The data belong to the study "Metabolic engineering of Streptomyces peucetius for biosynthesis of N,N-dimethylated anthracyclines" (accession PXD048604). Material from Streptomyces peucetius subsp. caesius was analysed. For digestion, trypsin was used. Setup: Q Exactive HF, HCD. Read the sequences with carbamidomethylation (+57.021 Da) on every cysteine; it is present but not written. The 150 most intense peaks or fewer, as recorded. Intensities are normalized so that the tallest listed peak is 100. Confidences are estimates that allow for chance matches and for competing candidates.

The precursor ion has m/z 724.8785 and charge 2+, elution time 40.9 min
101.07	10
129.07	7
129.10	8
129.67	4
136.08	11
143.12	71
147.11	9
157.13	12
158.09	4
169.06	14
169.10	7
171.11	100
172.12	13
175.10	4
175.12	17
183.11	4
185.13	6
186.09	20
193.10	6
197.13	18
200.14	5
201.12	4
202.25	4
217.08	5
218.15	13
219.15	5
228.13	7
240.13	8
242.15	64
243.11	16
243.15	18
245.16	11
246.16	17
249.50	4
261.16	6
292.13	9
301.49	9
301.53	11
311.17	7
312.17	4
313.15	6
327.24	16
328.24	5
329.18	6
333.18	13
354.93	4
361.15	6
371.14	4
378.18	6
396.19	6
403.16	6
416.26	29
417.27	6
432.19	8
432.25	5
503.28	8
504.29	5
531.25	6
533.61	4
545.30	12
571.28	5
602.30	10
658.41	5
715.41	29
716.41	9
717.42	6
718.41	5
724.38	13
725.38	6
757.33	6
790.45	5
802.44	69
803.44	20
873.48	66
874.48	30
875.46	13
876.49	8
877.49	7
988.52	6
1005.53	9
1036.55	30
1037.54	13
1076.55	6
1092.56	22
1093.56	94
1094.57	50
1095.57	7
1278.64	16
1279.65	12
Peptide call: AVGQGYASGLEGIAR - high, 99%
Modifications: none | Elemental formula: C62H101N19O21 | Precursor error: +0.3 ppm | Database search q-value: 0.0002 | Species: Streptomyces peucetius | Residues the ladder does not order: A1-V2, G9-L10, G12-I13
Explained peaks:
m/z 101.07: immonium Q
m/z 136.08: immonium Y
m/z 143.12: a_2
m/z 157.13: int IA-CO
m/z 158.09: y_1-NH3
m/z 171.11: b_2
m/z 172.12: b_2 13C
m/z 175.12: y_1
m/z 185.13: int IA
m/z 186.09: int GQ
m/z 200.14: a_3
m/z 228.13: b_3
m/z 243.11: int GQG
m/z 246.16: y_2
m/z 292.13: int GYA
m/z 329.18: int ASGL
m/z 396.19: b_5-NH3
m/z 416.26: y_4
m/z 417.27: y_4 13C
m/z 545.30: y_5
m/z 602.30: y_12-H2O(2+)
m/z 715.41: y_7
m/z 802.44: y_8
m/z 803.44: y_8 13C
m/z 873.48: y_9
m/z 874.48: y_9 13C
m/z 1036.55: y_10
m/z 1037.54: y_10 13C
m/z 1093.56: y_11
m/z 1094.57: y_11 13C
m/z 1095.57: y_11 13C2
m/z 1278.64: y_13
m/z 1279.65: y_13 13C
Likely co-fragmented peptide: IGAISESATLAVDAK, 2+, precursor 723.40. Ions: y_1 147.11, y_2 218.15, b_3 242.15, y_3 333.18, y_4 432.25, y_5 503.28